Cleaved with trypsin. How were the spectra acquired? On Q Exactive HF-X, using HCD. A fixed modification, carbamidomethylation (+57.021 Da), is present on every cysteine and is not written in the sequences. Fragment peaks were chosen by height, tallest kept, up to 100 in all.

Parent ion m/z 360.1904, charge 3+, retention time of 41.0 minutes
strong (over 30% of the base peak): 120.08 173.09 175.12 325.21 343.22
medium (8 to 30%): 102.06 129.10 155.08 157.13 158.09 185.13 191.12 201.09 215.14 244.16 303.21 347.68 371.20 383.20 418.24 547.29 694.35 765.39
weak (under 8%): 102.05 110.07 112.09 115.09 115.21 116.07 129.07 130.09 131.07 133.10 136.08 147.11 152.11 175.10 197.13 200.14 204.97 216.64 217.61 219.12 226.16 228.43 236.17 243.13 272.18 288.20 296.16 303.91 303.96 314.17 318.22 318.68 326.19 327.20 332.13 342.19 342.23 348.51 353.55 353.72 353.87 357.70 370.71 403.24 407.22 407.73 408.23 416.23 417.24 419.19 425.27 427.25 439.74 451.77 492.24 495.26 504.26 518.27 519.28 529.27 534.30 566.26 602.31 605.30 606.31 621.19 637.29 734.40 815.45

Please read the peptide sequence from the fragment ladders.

The precursor is at m/z 360.1904, its charge is 3+, and its neutral mass is 1077.549 Da.

y ladder (C-terminus first), start = water + proton (19.018):
y1 147.11: +128.09 = K
y2 303.21: +156.10 = R
y3 418.24: +115.03 = D
y4 547.29: +129.05 = E
y5 694.35: +147.06 = F
y6 765.39: +71.04 = A
Step from the last y ion to MH+: 313.17 = a gap, left open

b ladder (N-terminus first), start = proton (1.007):
b2 201.09: +200.08 = possibly A + E (order not shown)
b3 314.17: +113.08 = L/I

Partial sequence: [200.08 Da]LAFEDRK. Mass does not tell L from I, so L stands for either.

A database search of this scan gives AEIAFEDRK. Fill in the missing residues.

200.08 = AE (calculated 200.080)
Total: 1077.545 Da calculated, 1077.549 Da from the precursor.

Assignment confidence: near certain, 99%
Peak annotations:
147.11: y1
303.21: y2
152.11: y2(2+)
418.24: y3
547.29: y4
694.35: y5
347.68: y5(2+)
765.39: y6
383.20: y6(2+)
439.74: y7(2+)
504.26: y8(2+)
201.09: b2
314.17: b3
129.10: y1-H2O
130.09: y1-NH3
529.27: y4-H2O
495.26: y8-H2O(2+)
296.16: b3-H2O
173.09: a2
102.06: E immonium
112.09: R-NH3 immonium
120.08: F immonium